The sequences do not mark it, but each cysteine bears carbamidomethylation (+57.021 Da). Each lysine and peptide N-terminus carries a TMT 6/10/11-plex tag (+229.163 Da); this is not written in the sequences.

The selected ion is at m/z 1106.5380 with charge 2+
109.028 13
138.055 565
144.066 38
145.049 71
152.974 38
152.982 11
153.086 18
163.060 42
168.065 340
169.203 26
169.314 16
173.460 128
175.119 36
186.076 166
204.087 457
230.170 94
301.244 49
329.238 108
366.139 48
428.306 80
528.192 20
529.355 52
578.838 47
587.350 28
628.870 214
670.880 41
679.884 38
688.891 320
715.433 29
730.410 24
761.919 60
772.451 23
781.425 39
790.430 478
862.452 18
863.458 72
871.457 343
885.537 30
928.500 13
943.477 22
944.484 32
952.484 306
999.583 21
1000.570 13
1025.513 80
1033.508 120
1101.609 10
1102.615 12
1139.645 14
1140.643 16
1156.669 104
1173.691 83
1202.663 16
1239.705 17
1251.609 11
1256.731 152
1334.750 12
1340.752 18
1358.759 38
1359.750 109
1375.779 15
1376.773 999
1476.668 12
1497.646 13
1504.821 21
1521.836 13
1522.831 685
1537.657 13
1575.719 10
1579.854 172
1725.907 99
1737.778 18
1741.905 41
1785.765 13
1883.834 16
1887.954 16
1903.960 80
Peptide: VVTWGLN[Glycan:HexNAc2Hex3Fuc1]R
Conf.: very likely
Modifications: an N-glycan of composition HexNAc2Hex3Fuc1 on N7
Precursor error: -0.3 ppm
Intensity explained: 79%
Source protein: L-amino-acid oxidase (IL4I1, Q96RQ9)
Location: 48-55
Interpreted peaks:
m/z 175.119: y1
m/z 329.238: b1
m/z 428.306: b2
m/z 529.355: b3
m/z 715.433: b4
m/z 772.451: b5
m/z 885.537: b6
m/z 999.583: b7
m/z 301.244: a1
m/z 138.055: HexNAc fragment oxonium
m/z 144.066: HexNAc fragment oxonium
m/z 168.065: HexNAc-2H2O oxonium
m/z 186.076: HexNAc-H2O oxonium
m/z 204.087: HexNAc oxonium
m/z 366.139: HexHexNAc oxonium
m/z 528.192: Hex2HexNAc oxonium
m/z 587.350: Y0 2+
m/z 688.891: Y1 2+
m/z 761.919: Y1+Fuc 2+
m/z 790.430: Y2 2+
m/z 863.458: Y2+Fuc 2+
m/z 871.457: Y3 2+
m/z 952.484: Y4 2+
m/z 1033.508: Y5 2+
m/z 1173.691: Y0
m/z 1376.773: Y1
m/z 1522.831: Y1+Fuc
m/z 1579.854: Y2
m/z 1725.907: Y2+Fuc
m/z 1741.905: Y3
m/z 1903.960: Y4
m/z 230.170: whole tag

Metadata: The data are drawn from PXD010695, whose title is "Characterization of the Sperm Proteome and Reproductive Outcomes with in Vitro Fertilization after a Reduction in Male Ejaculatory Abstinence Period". Source organism: Homo sapiens. The sample: material: sperm from semen; clinical group: normal. Digest: trypsin. The peptide ions were fragmented by HCD; the mass spectrometer was Orbitrap Fusion.